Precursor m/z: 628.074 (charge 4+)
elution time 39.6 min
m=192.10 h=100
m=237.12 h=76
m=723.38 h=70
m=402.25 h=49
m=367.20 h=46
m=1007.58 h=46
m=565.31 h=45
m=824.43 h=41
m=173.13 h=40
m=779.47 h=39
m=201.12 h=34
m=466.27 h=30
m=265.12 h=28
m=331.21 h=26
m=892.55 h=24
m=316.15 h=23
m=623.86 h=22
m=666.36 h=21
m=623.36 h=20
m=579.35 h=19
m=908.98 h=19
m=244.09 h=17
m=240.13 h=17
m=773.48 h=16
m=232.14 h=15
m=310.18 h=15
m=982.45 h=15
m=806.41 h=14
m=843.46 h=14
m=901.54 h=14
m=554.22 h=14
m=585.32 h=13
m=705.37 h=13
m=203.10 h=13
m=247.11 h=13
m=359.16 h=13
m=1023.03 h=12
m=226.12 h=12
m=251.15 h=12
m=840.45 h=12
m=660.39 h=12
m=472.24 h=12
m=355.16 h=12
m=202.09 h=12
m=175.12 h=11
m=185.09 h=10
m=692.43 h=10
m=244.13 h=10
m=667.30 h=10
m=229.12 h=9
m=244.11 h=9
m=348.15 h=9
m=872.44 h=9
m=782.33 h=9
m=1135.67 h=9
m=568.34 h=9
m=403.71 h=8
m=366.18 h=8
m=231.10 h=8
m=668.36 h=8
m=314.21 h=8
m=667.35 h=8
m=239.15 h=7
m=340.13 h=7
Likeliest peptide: YTTVDLHSDVDQKDISLLVGYK
Estimated confidence: 99%
Modifications: none; Intensity explained: 39%; Protein: Outer membrane protein (VSAL_I1475, B6EL61); Protein positions: 185-206; Observed mass: 2508.267 Da; Stretches of unproven order: Y1-T2, T3-V4, D5-L6, S8-Q12, Y21-K22
Assignments: {"237.12": "a2", "247.11": "b2-H2O", "265.12": "b2", "310.18": "y2", "314.21": "int. ISL", "316.15": "int. TVD", "340.13": "int. HSD", "348.15": "b3-H2O", "366.18": "int. DLH", "367.20": "y3", "466.27": "y4", "568.34": "y10++", "579.35": "y5", "623.36": "y11-H2O++", "623.86": "y11-NH3++", "692.43": "y6", "779.47": "y7", "840.45": "y15++", "892.55": "y8", "908.98": "y16++", "1007.58": "y9", "1023.03": "y18++", "1135.67": "y10"}

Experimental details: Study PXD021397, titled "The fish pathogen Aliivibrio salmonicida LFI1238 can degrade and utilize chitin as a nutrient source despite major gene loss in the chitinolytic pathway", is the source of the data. The sample material stems from Aliivibrio salmonicida LFI1238. Proteolysis: trypsin. Note that the data were acquired on Q Exactive with HCD fragmentation.